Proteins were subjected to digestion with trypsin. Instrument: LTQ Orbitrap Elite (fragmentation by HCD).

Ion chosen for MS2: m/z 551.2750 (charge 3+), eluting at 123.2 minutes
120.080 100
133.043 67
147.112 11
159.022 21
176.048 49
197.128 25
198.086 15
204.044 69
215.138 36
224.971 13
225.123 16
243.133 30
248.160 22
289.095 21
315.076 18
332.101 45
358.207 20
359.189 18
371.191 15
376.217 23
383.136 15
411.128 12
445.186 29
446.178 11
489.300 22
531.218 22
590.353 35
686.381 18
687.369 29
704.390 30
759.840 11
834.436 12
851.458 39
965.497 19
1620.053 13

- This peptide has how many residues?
  It has 13 residues.

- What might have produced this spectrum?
  (+43.01)-C(+57.02)QLEINFNTLQTK
Est. probability: 90%

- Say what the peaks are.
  {"120.080": "imm(F)", "133.043": "imm(C(cam))", "147.112": "y1", "176.048": "a1", "197.128": "internal TL-H2O", "204.044": "b1", "215.138": "internal TL", "225.123": "internal LE-H2O", "243.133": "internal LE", "248.160": "y2", "315.076": "b2-NH3", "332.101": "b2", "358.207": "y3-H2O", "359.189": "y3-NH3", "371.191": "internal QLE", "376.217": "y3", "445.186": "b3", "489.300": "y4", "590.353": "y5", "686.381": "y6-H2O", "687.369": "y6-NH3", "704.390": "y6", "834.436": "y7-NH3", "851.458": "y7", "965.497": "y8"}

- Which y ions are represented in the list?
  y1, y2, y3, y4, y5, y6, y7 and y8.

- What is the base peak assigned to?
  That's imm(F) at m/z 120.080, in other words the immonium ion of phenylalanine.